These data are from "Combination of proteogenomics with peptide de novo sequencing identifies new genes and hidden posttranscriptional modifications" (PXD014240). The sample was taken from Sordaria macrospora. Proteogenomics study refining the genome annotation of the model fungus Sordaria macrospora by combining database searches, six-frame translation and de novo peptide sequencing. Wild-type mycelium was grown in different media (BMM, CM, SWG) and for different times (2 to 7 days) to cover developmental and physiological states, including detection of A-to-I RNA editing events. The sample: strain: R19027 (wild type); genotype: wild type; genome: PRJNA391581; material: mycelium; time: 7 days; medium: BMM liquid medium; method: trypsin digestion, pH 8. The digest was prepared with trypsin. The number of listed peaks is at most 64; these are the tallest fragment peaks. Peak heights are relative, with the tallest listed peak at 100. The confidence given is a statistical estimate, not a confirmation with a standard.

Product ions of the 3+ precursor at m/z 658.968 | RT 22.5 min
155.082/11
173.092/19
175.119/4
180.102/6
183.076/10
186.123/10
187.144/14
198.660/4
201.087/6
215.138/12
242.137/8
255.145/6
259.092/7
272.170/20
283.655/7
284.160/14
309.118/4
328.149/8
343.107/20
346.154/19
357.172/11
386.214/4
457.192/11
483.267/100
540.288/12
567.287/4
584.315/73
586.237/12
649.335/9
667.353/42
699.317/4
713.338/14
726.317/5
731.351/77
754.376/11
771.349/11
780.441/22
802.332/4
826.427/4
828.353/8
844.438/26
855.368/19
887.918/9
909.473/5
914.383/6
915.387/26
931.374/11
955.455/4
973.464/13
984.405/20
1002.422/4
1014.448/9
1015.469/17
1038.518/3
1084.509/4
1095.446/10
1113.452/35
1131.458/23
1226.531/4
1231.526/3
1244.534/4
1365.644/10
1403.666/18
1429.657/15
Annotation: {"175.119": "y1 +R", "272.170": "y2 +P", "386.214": "y3 +N", "483.267": "y4 +P", "242.137": "y4^2", "584.315": "y5 +T", "731.351": "y6 +M(ox)", "844.438": "y7 +L", "973.464": "y8 +E", "1429.657": "y12", "887.918": "y15^2 +C(cam)GK", "201.087": "b2 +EA", "1002.422": "b9", "1131.458": "b10 +E", "1244.534": "b11 +L", "255.145": "y2-NH3", "567.287": "y5-NH3", "283.655": "y5-H2O^2", "667.353": "y6-CH4SO", "713.338": "y6-H2O", "357.172": "y6-H2O^2", "780.441": "y7-CH4SO", "826.427": "y7-H2O", "909.473": "y8-CH4SO", "955.455": "y8-H2O", "1038.518": "y9-CH4SO", "1084.509": "y9-H2O", "183.076": "b2-H2O", "343.107": "b3-H2O", "726.317": "b7-H2O", "855.368": "b8-H2O", "984.405": "b9-H2O", "1113.452": "b10-H2O", "1226.531": "b11-H2O", "173.092": "a2", "186.123": "int. GK", "259.092": "int. EE", "328.149": "int. PTE", "346.154": "int. C(cam)GK", "457.192": "int. PTEE", "586.237": "int. PTEEE", "699.317": "int. PTEEEL"}
What it could be:
#1 EAC(cam)GKPTEEELM(ox)TPNPR - 99%
Elemental formula: C80H131N23O31S2
Theoretical neutral mass: 1973.8823 Da
Bonds covered: 10 of 16
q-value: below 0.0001
Neutral mass: 1973.882 Da